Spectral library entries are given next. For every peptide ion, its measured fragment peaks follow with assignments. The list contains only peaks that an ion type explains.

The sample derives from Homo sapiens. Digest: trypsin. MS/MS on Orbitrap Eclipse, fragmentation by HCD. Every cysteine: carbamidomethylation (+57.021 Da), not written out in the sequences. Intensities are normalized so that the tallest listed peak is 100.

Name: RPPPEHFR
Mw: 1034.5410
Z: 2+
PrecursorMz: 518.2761
peak_list:
- [120.080, 6, "immonium F"]
- [157.108, 46, "y1-H2O"]
- [175.119, 28, "y1"]
- [195.112, 7, "PP internal"]
- [322.186, 7, "y2"]
- [357.686, 11, "b6^2"]
- [391.701, 16, "y6^2"]
- [440.227, 25, "y7^2"]
- [459.245, 19, "y3"]
- [509.274, 35, "precursor-H2O^2"]
- [509.764, 100, "precursor-NH3^2"]
- [577.306, 23, "b5"]
- [685.346, 13, "y5"]
- [714.367, 11, "b6"]
- [782.390, 33, "y6"]
- [833.441, 21, "a7"]
- [861.436, 15, "b7"]
- [862.415, 8, "y7-NH3"]
- [879.445, 90, "y7"]
Reliability: 0.99